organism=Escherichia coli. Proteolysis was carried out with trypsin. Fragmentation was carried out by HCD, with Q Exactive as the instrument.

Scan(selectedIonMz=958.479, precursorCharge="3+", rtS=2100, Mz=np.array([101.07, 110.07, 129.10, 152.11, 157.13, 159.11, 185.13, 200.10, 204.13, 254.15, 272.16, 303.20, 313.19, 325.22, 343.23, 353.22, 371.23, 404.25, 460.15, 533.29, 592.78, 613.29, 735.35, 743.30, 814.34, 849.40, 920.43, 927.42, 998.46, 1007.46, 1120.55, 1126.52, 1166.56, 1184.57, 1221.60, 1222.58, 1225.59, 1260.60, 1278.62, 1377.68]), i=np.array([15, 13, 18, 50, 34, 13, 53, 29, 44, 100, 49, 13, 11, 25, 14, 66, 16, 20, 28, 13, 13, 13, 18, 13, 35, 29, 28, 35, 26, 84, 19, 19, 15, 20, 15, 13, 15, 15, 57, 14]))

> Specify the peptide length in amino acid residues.
The peptide has 28 residues.

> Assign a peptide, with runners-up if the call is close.
ALSVPC(cam)SDSK(cr)AIAQVGTISANSDETVGK
Confidence: near certain, 99%

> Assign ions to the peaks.
b3-H2O+: 254.15
y10+: 1007.46
b4-H2O+: 353.22
y13+: 1278.62
b2+: 185.13
y3++: 152.11
b3+: 272.16
y2+: 204.13
a2+: 157.13
AQ internal: 200.10
y8+: 849.40
PC(cam)SD internal: 460.15
y9+: 920.43
b11+: 1184.57
y4+: 404.25
y11+: 1120.55
y7+: 735.35
y1-H2O+: 129.10
b4+: 371.23
b11-H2O+: 1166.56
y12+: 1221.60
Imm-Q: 101.07
y13-H2O+: 1260.60
y14+: 1377.68
a4+: 343.23
b11++: 592.78
PC(cam)SDSK(cr) internal: 743.30
y5+: 533.29
y3+: 303.20
IAQ internal: 313.19

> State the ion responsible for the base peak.
What appears at m/z 254.15 is b3-H2O+, namely the first 3 residues (ALS), charge 1+ after loss of water.